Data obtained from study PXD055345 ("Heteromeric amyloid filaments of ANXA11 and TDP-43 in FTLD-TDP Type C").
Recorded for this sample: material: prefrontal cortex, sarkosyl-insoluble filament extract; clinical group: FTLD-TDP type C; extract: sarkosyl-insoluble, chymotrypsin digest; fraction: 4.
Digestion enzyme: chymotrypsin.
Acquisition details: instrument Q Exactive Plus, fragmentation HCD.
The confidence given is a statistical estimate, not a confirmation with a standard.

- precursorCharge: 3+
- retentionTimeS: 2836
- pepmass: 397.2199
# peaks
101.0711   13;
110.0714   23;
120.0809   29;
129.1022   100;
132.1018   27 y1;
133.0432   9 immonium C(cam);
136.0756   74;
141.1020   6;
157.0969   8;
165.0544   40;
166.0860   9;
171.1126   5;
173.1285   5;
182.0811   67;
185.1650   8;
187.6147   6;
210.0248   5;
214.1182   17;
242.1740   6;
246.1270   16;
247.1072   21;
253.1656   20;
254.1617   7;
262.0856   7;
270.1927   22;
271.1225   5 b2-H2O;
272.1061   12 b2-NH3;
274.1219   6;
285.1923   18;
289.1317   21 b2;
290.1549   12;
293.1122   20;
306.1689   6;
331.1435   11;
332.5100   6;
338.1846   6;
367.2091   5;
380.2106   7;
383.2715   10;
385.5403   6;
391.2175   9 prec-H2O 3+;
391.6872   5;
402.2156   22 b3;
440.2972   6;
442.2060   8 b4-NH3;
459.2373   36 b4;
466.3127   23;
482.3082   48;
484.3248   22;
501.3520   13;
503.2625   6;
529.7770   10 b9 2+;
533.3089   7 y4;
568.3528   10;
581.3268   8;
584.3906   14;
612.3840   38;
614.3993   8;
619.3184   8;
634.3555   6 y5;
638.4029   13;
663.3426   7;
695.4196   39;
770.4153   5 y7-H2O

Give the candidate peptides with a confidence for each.
KC[+57.0215]LGPTC[+57.0215]KIL
Conf.: very high, 99%

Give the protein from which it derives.
Beta-adducin (ADD2, P35612), residues 276 to 285.

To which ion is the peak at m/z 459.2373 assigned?
The ion at m/z 459.2373 is b4, corresponding to the first 4 residues (KCLG), charge 1+.

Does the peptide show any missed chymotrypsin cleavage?
Yes, 1; the enzyme did not cut after L3.

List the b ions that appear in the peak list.
b2, b3, b4 and b9.